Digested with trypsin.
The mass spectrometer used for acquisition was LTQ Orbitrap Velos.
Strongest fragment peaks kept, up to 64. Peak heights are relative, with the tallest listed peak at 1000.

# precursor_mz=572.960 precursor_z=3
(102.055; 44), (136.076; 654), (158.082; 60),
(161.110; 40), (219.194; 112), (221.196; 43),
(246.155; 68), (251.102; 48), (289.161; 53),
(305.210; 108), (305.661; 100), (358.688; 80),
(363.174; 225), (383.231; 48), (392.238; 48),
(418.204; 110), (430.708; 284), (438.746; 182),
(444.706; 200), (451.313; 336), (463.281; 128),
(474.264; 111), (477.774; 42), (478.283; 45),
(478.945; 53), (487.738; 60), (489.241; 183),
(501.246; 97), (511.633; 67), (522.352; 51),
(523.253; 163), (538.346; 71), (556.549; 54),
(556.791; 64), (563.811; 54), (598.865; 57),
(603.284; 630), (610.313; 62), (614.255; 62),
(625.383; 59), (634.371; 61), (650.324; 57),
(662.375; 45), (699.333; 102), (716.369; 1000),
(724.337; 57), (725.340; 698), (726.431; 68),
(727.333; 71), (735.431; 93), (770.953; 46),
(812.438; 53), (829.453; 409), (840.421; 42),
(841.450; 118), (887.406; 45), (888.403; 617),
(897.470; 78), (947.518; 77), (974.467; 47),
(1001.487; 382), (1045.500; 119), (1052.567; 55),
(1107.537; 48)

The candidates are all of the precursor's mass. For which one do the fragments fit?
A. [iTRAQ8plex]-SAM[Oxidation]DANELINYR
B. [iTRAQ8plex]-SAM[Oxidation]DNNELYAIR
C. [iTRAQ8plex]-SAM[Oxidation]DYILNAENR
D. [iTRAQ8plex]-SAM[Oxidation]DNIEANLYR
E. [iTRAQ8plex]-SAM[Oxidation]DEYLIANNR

Answer: C, [iTRAQ8plex]-SAM[Oxidation]DYILNAENR.

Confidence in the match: probable
Peaks accounted for:
ion	m/z
y2 +NR	289.161
y3 +E	418.204
y4 +A	489.241
y5 +N	603.284
y6 +L	716.369
y6(2+)	358.688
y7 +I	829.453
y9 +DY	1107.537
b1 +[iTRAQ8plex]-S	392.238
b2 +A	463.281
b3 +M[Oxidation]	610.313
b4 +D	725.340
b5 +Y	888.403
b6 +I	1001.487
y6-NH3	699.333
y7-NH3	812.438
imm. E	102.055
imm. Y	136.076
cleaved tag	305.210